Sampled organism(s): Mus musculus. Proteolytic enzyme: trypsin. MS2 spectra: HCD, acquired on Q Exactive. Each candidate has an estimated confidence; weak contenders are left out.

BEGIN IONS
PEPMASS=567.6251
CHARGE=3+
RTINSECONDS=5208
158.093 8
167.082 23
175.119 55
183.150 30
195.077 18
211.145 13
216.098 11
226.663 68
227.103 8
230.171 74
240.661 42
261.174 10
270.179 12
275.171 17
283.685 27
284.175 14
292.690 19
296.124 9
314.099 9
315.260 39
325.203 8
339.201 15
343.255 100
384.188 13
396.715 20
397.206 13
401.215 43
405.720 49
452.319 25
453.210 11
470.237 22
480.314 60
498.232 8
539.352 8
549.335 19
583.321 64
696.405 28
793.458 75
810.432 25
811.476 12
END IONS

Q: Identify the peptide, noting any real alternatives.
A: [TMT6plex]-LHSQDPLLS[Phospho]PER
Confidence: 99%

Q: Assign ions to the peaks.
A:
y1-NH3 158.093
y1 175.119
PL-CO internal 183.150
PL internal 211.145
SQ internal 216.098
PE internal 227.103
tag ion 230.171
b2(2+) 240.661
b3-H2O(2+) 275.171
b3(2+) 284.175
a1 315.260
b4-H2O(2+) 339.201
b1 343.255
y3-NH3 384.188
b5-H2O(2+) 396.715
b5-NH3(2+) 397.206
y3 401.215
b5(2+) 405.720
a2 452.319
y4-H3PO4 470.237
b2 480.314
a3 539.352
b3-H2O 549.335
y5-H3PO4 583.321
y6-H3PO4 696.405
y7-H3PO4 793.458
b5 810.432

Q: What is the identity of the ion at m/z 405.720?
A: m/z 405.720 corresponds to b5(2+), i.e. the first 5 residues (LHSQD), charge 2+.